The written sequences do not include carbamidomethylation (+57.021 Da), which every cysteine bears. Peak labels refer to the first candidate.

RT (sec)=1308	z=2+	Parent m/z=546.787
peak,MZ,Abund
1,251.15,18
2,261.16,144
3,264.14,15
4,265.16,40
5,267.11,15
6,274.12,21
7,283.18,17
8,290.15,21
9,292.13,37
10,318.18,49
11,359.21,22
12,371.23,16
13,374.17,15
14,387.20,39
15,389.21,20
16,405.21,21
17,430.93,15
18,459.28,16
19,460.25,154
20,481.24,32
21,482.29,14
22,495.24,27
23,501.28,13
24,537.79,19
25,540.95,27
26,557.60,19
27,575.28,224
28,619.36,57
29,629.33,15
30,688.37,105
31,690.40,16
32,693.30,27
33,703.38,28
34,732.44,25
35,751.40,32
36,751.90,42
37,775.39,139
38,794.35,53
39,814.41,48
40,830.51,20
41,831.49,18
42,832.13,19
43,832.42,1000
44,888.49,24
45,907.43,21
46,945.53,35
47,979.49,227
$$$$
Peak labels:
261.16  b2
274.12  internal FGS-H2O
290.15  y2
292.13  internal FGS
318.18  b3
387.20  b4-H2O
389.21  y3
405.21  b4
460.25  y4
481.24  y9-H2O^2+
575.28  y5
688.37  y6
775.39  y7
814.41  y8-H2O
832.42  y8
979.49  y9
Hits:
* LFGSIDAVDR 0.99
Mods: none; Elemental formula: C48H77N13O16; Monoisotopic mass: 1091.5611 Da; Explained intensity: 76%; Bonds covered: 8 of 9; Protein's organism: Myxococcus xanthus; Order taken from the database: D9-R10
Probably co-isolated: HLPTGIIITCQTER, charge 3, m/z 546.96; its peaks: b2 251.15, b6 619.36, y5 693.30, b7 732.44, y7 907.43

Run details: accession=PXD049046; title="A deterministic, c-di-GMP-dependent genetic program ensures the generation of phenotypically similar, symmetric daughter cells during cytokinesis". Species: Myxococcus xanthus. Protease used: trypsin. Precursors were fragmented using HCD; instrument: Orbitrap Exploris 480.